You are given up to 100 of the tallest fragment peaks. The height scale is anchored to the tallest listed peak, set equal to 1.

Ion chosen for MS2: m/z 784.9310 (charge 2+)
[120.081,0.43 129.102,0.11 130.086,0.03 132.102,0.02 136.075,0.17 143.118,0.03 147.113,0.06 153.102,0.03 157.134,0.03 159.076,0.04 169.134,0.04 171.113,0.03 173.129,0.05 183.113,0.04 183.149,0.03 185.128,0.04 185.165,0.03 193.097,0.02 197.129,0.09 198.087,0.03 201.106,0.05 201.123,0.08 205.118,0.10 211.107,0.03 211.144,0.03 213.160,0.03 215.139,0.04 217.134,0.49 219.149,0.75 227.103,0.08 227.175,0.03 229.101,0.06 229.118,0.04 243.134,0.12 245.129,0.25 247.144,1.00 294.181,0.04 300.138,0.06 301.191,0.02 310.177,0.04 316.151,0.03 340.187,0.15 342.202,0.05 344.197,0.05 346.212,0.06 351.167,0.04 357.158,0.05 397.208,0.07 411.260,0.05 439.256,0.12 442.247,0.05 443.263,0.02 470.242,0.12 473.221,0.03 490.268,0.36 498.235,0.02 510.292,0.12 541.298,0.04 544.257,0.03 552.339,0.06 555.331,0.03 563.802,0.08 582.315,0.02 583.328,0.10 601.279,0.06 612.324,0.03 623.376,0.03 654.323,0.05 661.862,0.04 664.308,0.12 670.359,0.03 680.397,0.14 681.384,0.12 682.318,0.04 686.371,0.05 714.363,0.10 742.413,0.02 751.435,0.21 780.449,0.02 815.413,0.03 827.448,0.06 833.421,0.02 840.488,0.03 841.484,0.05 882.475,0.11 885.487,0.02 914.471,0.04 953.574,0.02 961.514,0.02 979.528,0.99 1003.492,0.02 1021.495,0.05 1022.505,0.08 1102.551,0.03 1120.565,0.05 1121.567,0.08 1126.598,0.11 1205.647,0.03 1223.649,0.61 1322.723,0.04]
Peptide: FVVPFPMAGILSYK
Probability: 0.99
Competing matches: n/a
Formula: C78H117N15O17S
Error: +0.1 ppm
Intensity explained: 74%
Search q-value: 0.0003
Order not shown by the fragments: F1-V2
Peak assignments: 120.081 [imm F] | 129.102 [y1-H2O+] | 130.086 [y1-NH3+] | 136.075 [imm Y] | 143.118 [int GI-CO] | 147.113 [y1+] | 169.134 [int VP-CO] | 171.113 [int GI] | 173.129 [int LS-CO] | 183.113 [int LS-H2O] | 197.129 [int VP] | 201.106 [int PM-CO] | 201.123 [int LS] | 217.134 [int PF-CO] | 219.149 [a2+] | 227.175 [int IL] | 229.101 [int PM] | 245.129 [int PF] | 247.144 [b2+] | 300.138 [int PMA] | 310.177 [y2+] | 344.197 [int VPF] | 346.212 [b3+] | 357.158 [int PMAG] | 397.208 [y3+] | 443.263 [b4+] | 470.242 [int PMAGI] | 473.221 [int PFPM] | 490.268 [y9++] | 510.292 [y4+] | 544.257 [int PFPMA] | 563.802 [y10++] | 583.328 [int PMAGIL] | 601.279 [int PFPMAG] | 612.324 [y11++] | 623.376 [y5+] | 661.862 [y12++] | 680.397 [y6+] | 751.435 [y7+] | 882.475 [y8+] | 961.514 [y9-H2O+] | 979.528 [y9+] | 1126.598 [y10+] | 1205.647 [y11-H2O+] | 1223.649 [y11+] | 1322.723 [y12+]

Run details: The peptides come from proteins digested with trypsin. The fragmentation method was HCD, and the measurements were made on Orbitrap Exploris 480.